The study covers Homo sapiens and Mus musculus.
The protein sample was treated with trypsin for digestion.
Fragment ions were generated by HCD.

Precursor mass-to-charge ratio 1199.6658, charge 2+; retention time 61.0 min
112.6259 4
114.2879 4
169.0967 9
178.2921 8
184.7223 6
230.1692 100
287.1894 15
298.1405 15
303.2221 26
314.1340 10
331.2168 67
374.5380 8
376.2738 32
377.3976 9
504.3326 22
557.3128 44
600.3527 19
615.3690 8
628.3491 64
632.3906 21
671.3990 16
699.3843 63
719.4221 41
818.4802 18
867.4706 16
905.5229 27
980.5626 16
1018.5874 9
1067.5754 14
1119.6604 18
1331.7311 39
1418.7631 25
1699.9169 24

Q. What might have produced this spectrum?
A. [TMT6plex]-TPEAAPALSPDTLSVSQQK[TMT6plex]
Confidence: 99%

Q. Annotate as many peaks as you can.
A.
m/z 230.1692: cleaved tag
m/z 331.2168: b_1
m/z 628.3491: b_4
m/z 699.3843: b_5
m/z 557.3128: b_3
m/z 719.4221: y_4
m/z 1331.7311: y_10
m/z 376.2738: y_1
m/z 905.5229: y_6
m/z 303.2221: a_1
m/z 1418.7631: y_11
m/z 504.3326: y_2
m/z 632.3906: y_3
m/z 600.3527: a_4
m/z 1119.6604: y_8
m/z 980.5626: b_8
m/z 867.4706: b_7
m/z 298.1405: int. PEA
m/z 314.1340: int. PDT
m/z 169.0967: int. AP
m/z 615.3690: y_3-NH3